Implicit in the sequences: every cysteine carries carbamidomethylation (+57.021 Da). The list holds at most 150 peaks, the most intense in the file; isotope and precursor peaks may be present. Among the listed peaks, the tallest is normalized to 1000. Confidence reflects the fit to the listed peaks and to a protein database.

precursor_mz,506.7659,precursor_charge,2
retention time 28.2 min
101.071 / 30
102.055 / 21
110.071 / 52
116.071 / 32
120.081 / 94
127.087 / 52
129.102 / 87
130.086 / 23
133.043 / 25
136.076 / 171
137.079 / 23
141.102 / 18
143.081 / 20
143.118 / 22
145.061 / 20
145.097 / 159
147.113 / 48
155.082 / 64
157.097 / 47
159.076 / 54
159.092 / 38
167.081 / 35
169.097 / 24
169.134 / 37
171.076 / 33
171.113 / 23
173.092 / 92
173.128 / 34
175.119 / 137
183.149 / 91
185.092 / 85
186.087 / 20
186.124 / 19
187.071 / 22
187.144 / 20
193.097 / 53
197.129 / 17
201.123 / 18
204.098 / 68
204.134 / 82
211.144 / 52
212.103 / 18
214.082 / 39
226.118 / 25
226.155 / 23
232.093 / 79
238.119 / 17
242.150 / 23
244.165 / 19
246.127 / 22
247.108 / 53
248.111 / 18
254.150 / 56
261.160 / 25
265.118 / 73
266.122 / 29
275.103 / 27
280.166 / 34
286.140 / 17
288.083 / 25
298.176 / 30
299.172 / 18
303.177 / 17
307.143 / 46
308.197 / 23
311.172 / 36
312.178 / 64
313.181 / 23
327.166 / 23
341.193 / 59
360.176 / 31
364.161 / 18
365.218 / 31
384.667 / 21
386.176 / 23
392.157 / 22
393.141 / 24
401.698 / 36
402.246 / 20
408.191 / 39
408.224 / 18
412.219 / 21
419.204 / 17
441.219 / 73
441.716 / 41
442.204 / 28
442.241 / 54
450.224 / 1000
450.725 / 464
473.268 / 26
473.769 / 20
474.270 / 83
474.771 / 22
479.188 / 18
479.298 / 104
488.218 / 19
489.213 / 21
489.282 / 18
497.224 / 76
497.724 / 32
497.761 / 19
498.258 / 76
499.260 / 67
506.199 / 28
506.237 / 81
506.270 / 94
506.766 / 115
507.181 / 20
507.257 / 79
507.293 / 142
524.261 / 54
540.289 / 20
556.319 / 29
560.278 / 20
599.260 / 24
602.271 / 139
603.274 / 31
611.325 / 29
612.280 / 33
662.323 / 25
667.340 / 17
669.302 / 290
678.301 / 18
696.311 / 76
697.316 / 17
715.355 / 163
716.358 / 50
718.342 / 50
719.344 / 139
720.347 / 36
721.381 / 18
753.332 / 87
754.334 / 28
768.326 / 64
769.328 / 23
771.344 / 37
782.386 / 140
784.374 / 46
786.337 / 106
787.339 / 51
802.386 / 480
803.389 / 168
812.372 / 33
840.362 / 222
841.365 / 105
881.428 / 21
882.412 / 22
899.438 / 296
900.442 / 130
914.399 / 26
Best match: IPSLCTHGK
Certainty: 0.99
Mods: only the fixed ones | Calculated monoisotopic mass: 1011.5172 Da | Intensity explained: 46% | Bonds covered: 8 of 8 | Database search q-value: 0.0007 | Protein match: Fibrillin-1 (FBN1, P35555) | Species: Homo sapiens | Precursor neutral mass: 1011.517 Da | Order taken from the database: none
Assigned peaks: imm H 110.071, y1-H2O 129.102, y1-NH3 130.086, imm C(cam) 133.043, y1 147.113, int PS-CO 157.097, int PS-H2O 167.081, int SL-CO 173.128, a2 183.149, int PS 185.092, y2-H2O 186.124, int SL 201.123, y2 204.134, b2 211.144, b3-H2O 280.166, b3 298.176, y3 341.193, y7²⁺ 401.698, y8-H2O²⁺ 441.219, y8-H2O²⁺ isotope 441.716, y4 442.241, y8²⁺ 450.224, y8²⁺ isotope 450.725, precursor-H2O²⁺ 497.761, precursor-NH3²⁺ 498.258, precursor²⁺ 506.766, y5 602.271, y5 isotope 603.274, int PSLCTH 696.311, int PSLCTH isotope 697.316, y6 715.355, y6 isotope 716.358, y7-H2O 784.374, y7 802.386, y7 isotope 803.389, y8-H2O 881.428, y8-NH3 882.412, y8 899.438, y8 isotope 900.442

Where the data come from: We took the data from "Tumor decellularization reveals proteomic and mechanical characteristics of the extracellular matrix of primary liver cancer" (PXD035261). The sample was taken from Homo sapiens. For digestion, trypsin was used. How were the spectra acquired? On Orbitrap Fusion Lumos, using HCD.